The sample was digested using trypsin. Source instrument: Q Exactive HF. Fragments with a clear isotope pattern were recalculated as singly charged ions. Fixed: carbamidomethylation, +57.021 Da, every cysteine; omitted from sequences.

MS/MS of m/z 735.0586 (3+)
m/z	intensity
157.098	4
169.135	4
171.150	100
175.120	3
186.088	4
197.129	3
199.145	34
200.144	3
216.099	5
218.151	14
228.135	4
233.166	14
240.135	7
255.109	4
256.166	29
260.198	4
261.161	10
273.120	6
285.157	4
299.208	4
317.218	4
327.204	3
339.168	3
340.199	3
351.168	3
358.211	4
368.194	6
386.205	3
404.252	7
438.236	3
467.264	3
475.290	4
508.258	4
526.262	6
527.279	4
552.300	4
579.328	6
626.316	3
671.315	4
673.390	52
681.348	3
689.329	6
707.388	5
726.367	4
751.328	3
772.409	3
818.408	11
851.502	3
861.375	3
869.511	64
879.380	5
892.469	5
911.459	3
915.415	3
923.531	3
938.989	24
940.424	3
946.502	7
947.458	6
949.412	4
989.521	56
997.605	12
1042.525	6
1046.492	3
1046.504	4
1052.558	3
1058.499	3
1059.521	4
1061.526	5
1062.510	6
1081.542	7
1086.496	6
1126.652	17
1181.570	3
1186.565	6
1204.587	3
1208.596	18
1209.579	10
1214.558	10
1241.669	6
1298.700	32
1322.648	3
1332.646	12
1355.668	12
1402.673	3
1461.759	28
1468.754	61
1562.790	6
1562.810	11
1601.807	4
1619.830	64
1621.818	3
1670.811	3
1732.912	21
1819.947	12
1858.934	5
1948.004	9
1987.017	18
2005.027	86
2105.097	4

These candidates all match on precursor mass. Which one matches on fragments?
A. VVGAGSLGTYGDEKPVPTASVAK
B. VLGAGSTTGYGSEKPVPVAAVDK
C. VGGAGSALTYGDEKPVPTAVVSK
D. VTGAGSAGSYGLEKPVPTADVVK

VVGAGSLGTYGDEKPVPTASVAK, choice A. In terms of matched b and y ions, the counts are 22 for A, 2 for B, 3 for C and 3 for D.

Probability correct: 0.99
Fragment matches:
218.151  y2+
317.218  y3+
404.252  y4+
475.290  y5+
673.390  y7+
869.511  y9+
997.605  y10+
1126.652  y11+
1241.669  y12+
1298.700  y13+
1461.759  y14+
1562.810  y15+
1619.830  y16+
1732.912  y17+
1819.947  y18+
938.989  y19++
1948.004  y20+
2005.027  y21+
1052.558  y22++
199.145  b2+
256.166  b3+
327.204  b4+
299.208  y3-H2O+
851.502  y9-H2O+
1601.807  y16-H2O+
1987.017  y21-H2O+
1059.521  b12-H2O+
171.150  a2+
157.098  internal VG
169.135  internal PV-CO
186.088  internal GAG
197.129  internal PV
216.099  internal AGS
228.135  internal VGA
273.120  internal GAGS
285.157  internal VGAG